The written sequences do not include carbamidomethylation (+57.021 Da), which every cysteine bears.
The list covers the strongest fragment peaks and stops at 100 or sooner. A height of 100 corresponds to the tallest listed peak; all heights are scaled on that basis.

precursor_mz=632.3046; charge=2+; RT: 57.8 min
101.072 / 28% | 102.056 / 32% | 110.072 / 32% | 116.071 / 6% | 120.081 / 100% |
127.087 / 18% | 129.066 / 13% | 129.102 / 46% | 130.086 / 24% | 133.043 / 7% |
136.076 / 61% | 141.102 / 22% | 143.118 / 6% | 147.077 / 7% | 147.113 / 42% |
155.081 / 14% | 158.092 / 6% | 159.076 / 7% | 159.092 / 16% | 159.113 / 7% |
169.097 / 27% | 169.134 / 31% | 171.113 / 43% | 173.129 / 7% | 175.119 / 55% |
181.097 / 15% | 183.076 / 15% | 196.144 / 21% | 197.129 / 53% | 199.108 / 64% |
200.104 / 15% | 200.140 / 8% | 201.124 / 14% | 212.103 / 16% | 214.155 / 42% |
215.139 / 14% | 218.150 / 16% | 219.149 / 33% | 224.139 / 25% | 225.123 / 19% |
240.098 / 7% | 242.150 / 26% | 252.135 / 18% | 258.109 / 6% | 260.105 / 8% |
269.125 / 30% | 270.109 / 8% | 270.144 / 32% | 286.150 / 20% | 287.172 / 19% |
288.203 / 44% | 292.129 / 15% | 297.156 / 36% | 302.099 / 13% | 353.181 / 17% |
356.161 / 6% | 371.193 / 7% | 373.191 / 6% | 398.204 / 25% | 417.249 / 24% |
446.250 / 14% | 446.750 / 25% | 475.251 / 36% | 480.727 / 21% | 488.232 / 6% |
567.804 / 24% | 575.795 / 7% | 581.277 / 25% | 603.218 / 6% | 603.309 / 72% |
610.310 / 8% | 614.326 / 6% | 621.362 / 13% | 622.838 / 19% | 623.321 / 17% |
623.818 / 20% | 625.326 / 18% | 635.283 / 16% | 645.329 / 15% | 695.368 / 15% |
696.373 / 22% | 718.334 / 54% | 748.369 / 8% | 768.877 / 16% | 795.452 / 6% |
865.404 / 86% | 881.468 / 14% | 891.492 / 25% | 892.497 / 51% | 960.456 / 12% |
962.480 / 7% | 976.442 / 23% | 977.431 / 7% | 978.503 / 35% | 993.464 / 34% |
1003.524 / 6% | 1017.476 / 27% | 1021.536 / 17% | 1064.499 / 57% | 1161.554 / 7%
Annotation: 147.113 (y1), 475.251 (y5), 635.283 (y6), 748.369 (y7), 960.456 (y9), 480.727 (y9++), 1017.476 (y10), 129.102 (y1-H2O), 130.086 (y1-NH3), 219.149 (a2), 120.081 (Imm-F), 133.043 (Imm-C(cam))
Rank 1: VFGPDLCPGSSK (prob. 90%)
Molecular formula: C55H86N14O18S
Precursor error: -1.5 ppm
Explained intensity: 16%
Bond coverage: 6 of 11
Source protein: Protein eva-1 homolog C (EVA1C, P58658)
Protein positions: 139-150
Species: Homo sapiens

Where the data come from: This one is from Homo sapiens. Experimental condition: material: tumor tissue; clinical group: adamantinomatous craniopharyngioma. Peptides were generated by digestion with trypsin. Setup: Q Exactive Plus, HCD.